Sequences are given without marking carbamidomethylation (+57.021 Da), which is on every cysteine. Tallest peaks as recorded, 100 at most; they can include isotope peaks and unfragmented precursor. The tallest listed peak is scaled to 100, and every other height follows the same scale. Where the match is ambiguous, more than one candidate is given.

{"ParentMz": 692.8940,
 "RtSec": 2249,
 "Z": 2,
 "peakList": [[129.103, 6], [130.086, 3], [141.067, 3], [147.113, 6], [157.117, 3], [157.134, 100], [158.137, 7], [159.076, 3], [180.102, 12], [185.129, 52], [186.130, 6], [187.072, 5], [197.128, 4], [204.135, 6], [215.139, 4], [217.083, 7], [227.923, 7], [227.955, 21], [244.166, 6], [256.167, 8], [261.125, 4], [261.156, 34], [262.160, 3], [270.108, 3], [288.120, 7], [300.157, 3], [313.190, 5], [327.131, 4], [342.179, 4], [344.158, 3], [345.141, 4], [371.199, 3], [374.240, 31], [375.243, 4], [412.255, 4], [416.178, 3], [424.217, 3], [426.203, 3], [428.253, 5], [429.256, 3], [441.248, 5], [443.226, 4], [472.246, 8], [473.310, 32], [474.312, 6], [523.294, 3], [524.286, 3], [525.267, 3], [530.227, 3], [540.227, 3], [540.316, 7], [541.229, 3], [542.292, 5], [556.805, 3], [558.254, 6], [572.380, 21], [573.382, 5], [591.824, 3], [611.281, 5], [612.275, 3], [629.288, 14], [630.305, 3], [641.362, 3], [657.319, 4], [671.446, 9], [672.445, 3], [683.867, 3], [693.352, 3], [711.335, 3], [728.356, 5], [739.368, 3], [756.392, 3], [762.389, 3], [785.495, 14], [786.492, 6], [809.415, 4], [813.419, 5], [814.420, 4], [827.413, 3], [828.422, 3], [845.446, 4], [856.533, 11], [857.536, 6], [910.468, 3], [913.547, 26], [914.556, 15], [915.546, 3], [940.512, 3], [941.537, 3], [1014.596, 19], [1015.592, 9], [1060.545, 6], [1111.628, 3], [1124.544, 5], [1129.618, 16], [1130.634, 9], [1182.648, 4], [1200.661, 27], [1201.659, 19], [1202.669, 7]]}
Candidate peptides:
* AIADTGANVVVIGGK [0.99]
Calculated monoisotopic mass: 1383.7722 Da | Precursor neutral mass: 1383.773 Da
Labelled peaks: {"129.103": "y1-H2O", "130.086": "y1-NH3", "141.067": "int. TG-H2O", "147.113": "y1", "157.134": "a2", "158.137": "a2 M+1", "159.076": "int. TG", "185.129": "b2", "186.130": "b2 M+1", "187.072": "int. AD", "204.135": "y2", "217.083": "int. DT", "256.167": "b3", "261.156": "y3", "262.160": "y3 M+1", "270.108": "int. ADT-H2O", "288.120": "int. ADT", "300.157": "int. IAD", "313.190": "int. NVV", "342.179": "int. GANV", "344.158": "int. TGAN", "345.141": "int. ADTG", "371.199": "b4", "374.240": "y4", "375.243": "y4 M+1", "412.255": "int. NVVV", "472.246": "b5", "473.310": "y5", "474.312": "y5 M+1", "556.805": "y12-NH3++", "572.380": "y6", "573.382": "y6 M+1", "591.824": "y13-H2O++", "671.446": "y7", "672.445": "y7 M+1", "785.495": "y8", "786.492": "y8 M+1", "813.419": "b9", "814.420": "b9 M+1", "856.533": "y9", "857.536": "y9 M+1", "913.547": "y10", "914.556": "y10 M+1", "1014.596": "y11", "1015.592": "y11 M+1", "1111.628": "y12-H2O", "1129.618": "y12", "1182.648": "y13-H2O", "1200.661": "y13", "1201.659": "y13 M+1", "1202.669": "y13 M+2"}

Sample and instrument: Species listed for the study: Mus musculus and Heterocephalus glaber. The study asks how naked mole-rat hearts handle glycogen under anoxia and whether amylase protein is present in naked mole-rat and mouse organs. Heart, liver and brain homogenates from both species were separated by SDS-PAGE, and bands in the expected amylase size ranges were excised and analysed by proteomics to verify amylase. Recorded for this sample: extract: in-gel tryptic digest. Digest: trypsin. Fragment spectra were generated by HCD and measured on Orbitrap Exploris 480.